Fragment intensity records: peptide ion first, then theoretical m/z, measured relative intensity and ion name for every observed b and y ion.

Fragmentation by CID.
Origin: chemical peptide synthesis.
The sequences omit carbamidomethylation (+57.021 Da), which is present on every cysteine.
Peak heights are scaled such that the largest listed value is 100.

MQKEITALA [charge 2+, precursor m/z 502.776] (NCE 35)
915.497,3 b8
873.504,10 y8
802.413,48 b7
745.445,36 y7
731.376,12 b6
630.328,24 b5
617.350,3 y6
517.244,3 b4
488.308,4 y5
458.252,100 b8++
437.256,9 y8++
401.710,23 b7++
388.201,10 b3
375.224,10 y4
373.226,2 y7++
366.191,1 b6++
274.176,2 y3
260.106,14 b2
203.139,11 y2

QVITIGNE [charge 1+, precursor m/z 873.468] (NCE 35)
745.409,3 y7
726.414,32 b7
646.341,65 y6
612.372,38 b6
555.350,62 b5
533.257,100 y5
442.266,36 b4
432.209,22 y4
341.218,10 b3
319.125,8 y3

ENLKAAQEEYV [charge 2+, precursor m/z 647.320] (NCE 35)
1176.553,1 b10
1013.490,37 b9
937.463,2 y8
884.447,5 b8
809.368,4 y7
755.405,11 b7
667.293,4 y5
627.346,8 b6
588.780,100 b10++
556.309,2 b5
539.235,6 y4
507.249,24 b9++
485.272,5 b4
442.727,2 b8++
410.192,1 y3
357.177,3 b3
281.150,10 y2

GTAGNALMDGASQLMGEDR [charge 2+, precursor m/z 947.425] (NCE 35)
1719.731,4 b18
1664.737,1 y16
1607.715,4 y15
1493.672,18 y14
1475.662,2 b16
1422.635,45 y13
1309.551,100 y12
1178.511,83 y11
1063.484,74 y10
1046.457,8 b12
1006.462,14 y9
959.425,5 b11
935.425,66 y8
918.914,4 y18++
888.388,5 b10
868.391,10 y17++
848.393,26 y7
832.872,13 y16++
831.367,25 b9
804.361,4 y15++
747.340,1 y14++
720.334,1 y6
716.340,8 b8
711.821,3 y13++
655.279,1 y12++
607.250,5 y5
589.759,2 y11++
585.299,5 b7
532.245,2 y10++
476.210,3 y4
472.215,3 b6
401.178,3 b5